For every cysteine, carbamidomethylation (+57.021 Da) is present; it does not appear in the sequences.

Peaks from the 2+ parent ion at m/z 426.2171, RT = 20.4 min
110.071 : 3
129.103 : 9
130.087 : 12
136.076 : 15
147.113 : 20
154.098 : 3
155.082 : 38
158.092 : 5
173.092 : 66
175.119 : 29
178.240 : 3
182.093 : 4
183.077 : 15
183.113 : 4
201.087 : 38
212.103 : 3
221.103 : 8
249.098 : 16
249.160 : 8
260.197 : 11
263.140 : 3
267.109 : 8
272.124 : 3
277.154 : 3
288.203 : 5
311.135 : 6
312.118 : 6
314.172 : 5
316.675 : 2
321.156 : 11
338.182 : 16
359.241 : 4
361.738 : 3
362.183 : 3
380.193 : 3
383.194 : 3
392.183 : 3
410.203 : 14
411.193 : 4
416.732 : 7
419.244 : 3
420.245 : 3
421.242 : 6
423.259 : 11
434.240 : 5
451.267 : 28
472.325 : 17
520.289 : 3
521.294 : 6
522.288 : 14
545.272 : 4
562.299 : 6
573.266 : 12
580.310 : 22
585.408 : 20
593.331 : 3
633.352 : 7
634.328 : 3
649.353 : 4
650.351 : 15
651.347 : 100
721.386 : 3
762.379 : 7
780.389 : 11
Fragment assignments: y1 +R = 175.119, y2 +Y = 338.182, y3 +L = 451.267, y4 +E = 580.310, y5 +A = 651.347, y6 +E = 780.389, b2 +AE = 201.087, b3 +A = 272.124, y1-NH3 = 158.092, y2-NH3 = 321.156, y3-NH3 = 434.240, y4-H2O = 562.299, y6-H2O = 762.379, b2-H2O = 183.077, a2 = 173.092, int(LY-CO) = 249.160, int(LY) = 277.154, int(AEL) = 314.172, Y immonium = 136.076
Candidate peptides:
1) AEAELYR [99%]
PTMs: none
Formula: C37H58N10O13
Monoisotopic mass: 850.4185 Da
Mass error: +1.4 ppm
Intensity explained: 53%
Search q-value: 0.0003
Probably mixed in: EHILLAR/2 at m/z 426.26, with b2 = 267.109, y3 = 359.241, b3 = 380.193, y4 = 472.325, y5 = 585.408

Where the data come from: The origin of the sample is Moorella thermoacetica ATCC 39073. The proteins underwent trypsin digestion. The peptide ions were fragmented by HCD; the mass spectrometer was Orbitrap Fusion Lumos.